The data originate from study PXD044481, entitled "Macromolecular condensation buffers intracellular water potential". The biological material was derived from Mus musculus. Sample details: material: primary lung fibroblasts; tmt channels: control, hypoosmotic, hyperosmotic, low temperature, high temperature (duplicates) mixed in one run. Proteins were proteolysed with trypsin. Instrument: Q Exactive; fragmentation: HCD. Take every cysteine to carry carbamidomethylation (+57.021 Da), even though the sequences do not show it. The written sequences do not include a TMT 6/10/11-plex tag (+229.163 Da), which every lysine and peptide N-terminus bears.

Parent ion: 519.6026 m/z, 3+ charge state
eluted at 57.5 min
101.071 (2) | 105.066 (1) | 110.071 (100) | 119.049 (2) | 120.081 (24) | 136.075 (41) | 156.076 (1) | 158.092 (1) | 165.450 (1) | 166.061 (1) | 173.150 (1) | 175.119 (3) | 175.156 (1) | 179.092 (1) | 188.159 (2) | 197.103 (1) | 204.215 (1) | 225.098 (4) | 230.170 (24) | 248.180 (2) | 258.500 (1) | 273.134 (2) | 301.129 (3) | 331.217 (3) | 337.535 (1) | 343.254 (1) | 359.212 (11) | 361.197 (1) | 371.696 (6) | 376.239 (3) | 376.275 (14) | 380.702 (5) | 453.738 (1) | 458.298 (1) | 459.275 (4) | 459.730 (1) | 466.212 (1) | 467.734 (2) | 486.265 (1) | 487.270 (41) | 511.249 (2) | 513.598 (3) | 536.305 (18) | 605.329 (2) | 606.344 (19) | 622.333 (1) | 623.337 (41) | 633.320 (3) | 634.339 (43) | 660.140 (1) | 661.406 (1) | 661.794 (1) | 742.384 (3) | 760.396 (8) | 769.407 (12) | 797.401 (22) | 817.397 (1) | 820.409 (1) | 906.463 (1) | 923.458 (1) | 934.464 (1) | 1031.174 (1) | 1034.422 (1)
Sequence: EQFYHSCK (near certain, 99%)
Modified residues: only the fixed ones | Chemical formula: C64[13C]8H107N15[15N]2O19S | Theoretical neutral mass: 1555.7859 Da | Error: +0.0 ppm | Bonds covered: 7 of 7 | Protein's organism: Mus musculus | Measured neutral mass: 1555.786 Da | Order not shown by the fragments: none
Assigned peaks:
101.071 (2) (Imm-Q) | 105.066 (1) (n/a) | 110.071 (100) (Imm-H) | 119.049 (2) (n/a) | 120.081 (24) (Imm-F) | 136.075 (41) (Imm-Y) | 156.076 (1) (n/a) | 158.092 (1) (n/a) | 165.450 (1) (n/a) | 166.061 (1) (n/a) | 173.150 (1) (n/a) | 175.119 (3) (n/a) | 175.156 (1) (n/a) | 179.092 (1) (n/a) | 188.159 (2) (n/a) | 197.103 (1) (internal-HS-CO) | 204.215 (1) (n/a) | 225.098 (4) (internal-HS) | 230.170 (24) (whole tag) | 248.180 (2) (n/a) | 258.500 (1) (n/a) | 273.134 (2) (internal-YH-CO) | 301.129 (3) (internal-YH) | 331.217 (3) (a1+) | 337.535 (1) (n/a) | 343.254 (1) (n/a) | 359.212 (11) (b1+) | 361.197 (1) (n/a) | 371.696 (6) (y4-H2O++) | 376.239 (3) (n/a) | 376.275 (14) (y1+) | 380.702 (5) (y4++) | 453.738 (1) (n/a) | 458.298 (1) (n/a) | 459.275 (4) (a2+) | 459.730 (1) (n/a) | 466.212 (1) (n/a) | 467.734 (2) (b5++) | 486.265 (1) (n/a) | 487.270 (41) (b2+) | 511.249 (2) (b6++) | 513.598 (3) (p-H2O+++) | 536.305 (18) (y2+) | 605.329 (2) (y3-H2O+) | 606.344 (19) (a3+) | 622.333 (1) (n/a) | 623.337 (41) (y3+) | 633.320 (3) (n/a) | 634.339 (43) (b3+) | 660.140 (1) (n/a) | 661.406 (1) (n/a) | 661.794 (1) (n/a) | 742.384 (3) (y4-H2O+) | 760.396 (8) (y4+) | 769.407 (12) (a4+) | 797.401 (22) (b4+) | 817.397 (1) (n/a) | 820.409 (1) (n/a) | 906.463 (1) (a5+) | 923.458 (1) (y5+) | 934.464 (1) (b5+) | 1031.174 (1) (n/a) | 1034.422 (1) (n/a)